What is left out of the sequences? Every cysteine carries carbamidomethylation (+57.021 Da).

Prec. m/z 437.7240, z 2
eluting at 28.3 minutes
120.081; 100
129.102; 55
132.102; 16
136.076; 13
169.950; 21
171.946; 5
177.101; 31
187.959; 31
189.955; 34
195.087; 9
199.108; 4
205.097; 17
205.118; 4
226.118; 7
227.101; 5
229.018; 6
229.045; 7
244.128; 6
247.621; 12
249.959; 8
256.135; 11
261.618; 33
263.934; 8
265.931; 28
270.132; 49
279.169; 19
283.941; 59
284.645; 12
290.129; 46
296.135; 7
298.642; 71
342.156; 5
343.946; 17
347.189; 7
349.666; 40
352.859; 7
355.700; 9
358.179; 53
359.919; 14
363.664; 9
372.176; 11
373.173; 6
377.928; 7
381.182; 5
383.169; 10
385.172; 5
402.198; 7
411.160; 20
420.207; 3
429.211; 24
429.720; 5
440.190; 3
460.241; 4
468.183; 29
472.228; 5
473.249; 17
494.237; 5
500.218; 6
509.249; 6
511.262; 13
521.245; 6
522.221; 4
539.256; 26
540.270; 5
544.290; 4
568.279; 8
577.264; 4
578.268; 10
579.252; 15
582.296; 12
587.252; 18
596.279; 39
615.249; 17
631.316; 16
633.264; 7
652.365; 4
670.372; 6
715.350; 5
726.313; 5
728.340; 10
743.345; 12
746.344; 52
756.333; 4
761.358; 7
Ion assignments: 132.102 (y1 +L) | 279.169 (y2 +F) | 473.249 (y4 +HG) | 544.290 (y5 +A) | 631.316 (y6 +S) | 746.344 (y7 +D) | 244.128 (b2 +KD) | 402.198 (b4 +SA) | 539.256 (b5 +H) | 270.132 (b5^2) | 596.279 (b6 +G) | 298.642 (b6^2) | 743.345 (b7 +F) | 372.176 (b7^2) | 728.340 (y7-H2O) | 226.118 (b2-H2O) | 227.101 (b2-NH3) | 385.172 (b4-NH3) | 521.245 (b5-H2O) | 261.618 (b5-NH3^2) | 578.268 (b6-H2O) | 579.252 (b6-NH3) | 290.129 (b6-NH3^2) | 726.313 (b7-NH3) | 363.664 (b7-NH3^2) | 511.262 (a5) | 568.279 (a6) | 715.350 (a7) | 429.211 (p-NH3^2) | 177.101 (internal GF-CO) | 195.087 (internal HG) | 205.097 (internal GF) | 296.135 (internal SAH) | 342.156 (internal HGF) | 411.160 (internal DSAH) | 120.081 (Imm-F)
Rank 1: KDSAHGFL - 99%
Modifications: none
Calculated mass: 873.4345 Da
Precursor mass error: -1.2 ppm
Share of listed intensity explained: 53%
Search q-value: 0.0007
Protein match: Serotransferrin (TF, P02787)
Position in protein: 315-322
Neutral mass: 873.433 Da

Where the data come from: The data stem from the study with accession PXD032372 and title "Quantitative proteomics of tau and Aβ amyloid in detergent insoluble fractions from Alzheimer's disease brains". The analysed material came from Homo sapiens. Sample details: material: frontal cortex; clinical group: Alzheimer's disease. Protease: Lys-N. Data were collected with HCD fragmentation on Orbitrap Eclipse.